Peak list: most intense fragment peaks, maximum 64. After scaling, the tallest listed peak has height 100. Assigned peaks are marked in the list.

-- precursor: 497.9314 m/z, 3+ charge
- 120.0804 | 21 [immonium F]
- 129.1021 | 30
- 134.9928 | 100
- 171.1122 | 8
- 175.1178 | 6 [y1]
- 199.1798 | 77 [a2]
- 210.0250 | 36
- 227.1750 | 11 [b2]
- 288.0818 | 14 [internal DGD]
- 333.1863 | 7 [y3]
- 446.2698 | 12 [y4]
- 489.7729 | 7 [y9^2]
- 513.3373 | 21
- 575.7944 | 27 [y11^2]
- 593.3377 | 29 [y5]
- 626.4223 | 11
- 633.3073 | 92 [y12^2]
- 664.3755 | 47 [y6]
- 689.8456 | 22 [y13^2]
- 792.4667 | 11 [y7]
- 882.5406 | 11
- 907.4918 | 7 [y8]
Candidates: {"LLDGDADKAFLASR": "almost certain, 98%"}
Modifications: none
Elemental formula: C65H106N18O22
Calculated mass: 1490.7729 Da
Precursor mass error: -0.4 ppm
Intensity explained: 64%
Bonds covered: 11 of 13
Protein match: Ancillary SecYEG translocon subunit (PP_0855, Q88PJ5)
Position in protein: 151-164
Species: Pseudomonas putida
Measured neutral mass: 1490.772 Da
Stretches of unproven order: G4-D5, A12-S13

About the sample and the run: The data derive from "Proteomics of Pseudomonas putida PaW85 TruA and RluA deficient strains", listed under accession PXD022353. The sample was prepared from Pseudomonas putida KT2440. Sample details: strain: PaW85 (KT2440 isogenic); material: whole cells; genotype: rluA deletion; medium: M9 glucose + casamino acids; time: mid-log phase. Enzymatic digestion was performed using trypsin. Instrument used: LTQ Orbitrap XL.